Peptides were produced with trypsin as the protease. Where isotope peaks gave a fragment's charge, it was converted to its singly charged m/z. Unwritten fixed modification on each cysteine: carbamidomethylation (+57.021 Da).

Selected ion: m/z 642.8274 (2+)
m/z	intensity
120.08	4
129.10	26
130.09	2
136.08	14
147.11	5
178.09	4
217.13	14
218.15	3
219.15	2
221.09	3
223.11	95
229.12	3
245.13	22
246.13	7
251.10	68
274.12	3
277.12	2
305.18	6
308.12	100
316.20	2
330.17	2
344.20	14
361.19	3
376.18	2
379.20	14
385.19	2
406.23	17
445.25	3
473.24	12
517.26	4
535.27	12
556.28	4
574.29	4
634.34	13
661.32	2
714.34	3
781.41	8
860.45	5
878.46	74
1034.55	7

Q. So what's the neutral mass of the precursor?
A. 1283.640 Da = 2 × (m/z − 1.00728).

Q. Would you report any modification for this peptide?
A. No.

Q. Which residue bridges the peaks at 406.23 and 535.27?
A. The interval measures 129.04 and matches glutamate (E), residue mass 129.04.

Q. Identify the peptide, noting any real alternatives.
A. SYGVPFVETSAK [almost certain]

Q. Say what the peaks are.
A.
mz,ion
120.08,imm F
129.10,y1-H2O
130.09,y1-NH3
136.08,imm Y
147.11,y1
217.13,internal PF-CO
218.15,y2
221.09,internal YG
223.11,a2
229.12,internal VE
245.13,internal PF
251.10,b2
305.18,y3
308.12,b3
330.17,internal VET
344.20,internal VPF
376.18,internal FVE
406.23,y4
473.24,internal PFVE
517.26,y5-H2O
535.27,y5
574.29,internal PFVET
634.34,y6
661.32,internal PFVETS
781.41,y7
860.45,y8-H2O
878.46,y8
1034.55,y10

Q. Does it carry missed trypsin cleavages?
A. None were missed.